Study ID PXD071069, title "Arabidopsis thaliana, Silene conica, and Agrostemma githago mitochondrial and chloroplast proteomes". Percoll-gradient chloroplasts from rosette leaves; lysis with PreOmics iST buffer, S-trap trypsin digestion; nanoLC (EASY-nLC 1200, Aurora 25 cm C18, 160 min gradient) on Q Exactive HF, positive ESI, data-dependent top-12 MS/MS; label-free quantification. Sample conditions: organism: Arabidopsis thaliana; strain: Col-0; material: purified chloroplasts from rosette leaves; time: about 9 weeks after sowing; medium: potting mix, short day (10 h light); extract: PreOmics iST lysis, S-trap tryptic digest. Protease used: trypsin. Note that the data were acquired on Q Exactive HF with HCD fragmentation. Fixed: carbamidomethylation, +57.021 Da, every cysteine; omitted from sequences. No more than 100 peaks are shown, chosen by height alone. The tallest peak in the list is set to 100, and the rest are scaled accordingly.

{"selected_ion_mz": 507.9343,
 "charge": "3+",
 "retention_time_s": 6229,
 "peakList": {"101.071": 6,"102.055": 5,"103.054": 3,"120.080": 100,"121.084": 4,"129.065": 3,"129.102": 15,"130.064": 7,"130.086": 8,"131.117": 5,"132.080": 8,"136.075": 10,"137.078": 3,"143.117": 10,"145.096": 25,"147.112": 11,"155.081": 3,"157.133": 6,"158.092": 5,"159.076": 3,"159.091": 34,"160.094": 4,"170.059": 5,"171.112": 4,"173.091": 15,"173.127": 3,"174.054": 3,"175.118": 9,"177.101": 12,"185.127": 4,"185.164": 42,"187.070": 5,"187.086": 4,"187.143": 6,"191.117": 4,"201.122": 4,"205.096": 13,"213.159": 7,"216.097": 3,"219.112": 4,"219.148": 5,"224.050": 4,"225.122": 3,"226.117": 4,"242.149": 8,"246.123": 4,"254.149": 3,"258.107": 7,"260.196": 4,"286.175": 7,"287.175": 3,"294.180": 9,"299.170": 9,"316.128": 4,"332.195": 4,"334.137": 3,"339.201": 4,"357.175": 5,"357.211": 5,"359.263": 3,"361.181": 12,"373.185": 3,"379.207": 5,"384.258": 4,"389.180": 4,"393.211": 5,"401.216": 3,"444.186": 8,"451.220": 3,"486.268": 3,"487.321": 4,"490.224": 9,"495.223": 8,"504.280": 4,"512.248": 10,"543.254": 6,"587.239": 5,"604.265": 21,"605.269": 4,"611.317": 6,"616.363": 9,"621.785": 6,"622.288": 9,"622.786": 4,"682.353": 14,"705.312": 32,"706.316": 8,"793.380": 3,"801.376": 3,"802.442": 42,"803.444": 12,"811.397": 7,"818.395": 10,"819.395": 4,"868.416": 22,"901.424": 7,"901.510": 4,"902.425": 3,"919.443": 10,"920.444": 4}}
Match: TALAFVTLTNEGER (0.99)
Modifications: none | Precursor error: -1.6 ppm | Observed mass: 1520.781 Da
Assignments: 102.055 (E immonium); 120.080 (F immonium); 121.084 (F immonium M+1); 145.096 (a2); 155.081 (b2-18); 158.092 (y1-17); 173.091 (b2); 175.118 (y1); 286.175 (b3); 332.195 (internal LAF); 339.201 (b4-18); 357.211 (b4); 361.181 (y3); 451.220 (y8-18^2); 486.268 (b5-18); 490.224 (y4); 504.280 (b5); 587.239 (y5-17); 604.265 (y5); 605.269 (y5 M+1); 705.312 (y6); 706.316 (y6 M+1); 801.376 (y7-17); 818.395 (y7); 819.395 (y7 M+1); 901.424 (y8-18); 902.425 (y8-18 M+1); 919.443 (y8); 920.444 (y8 M+1)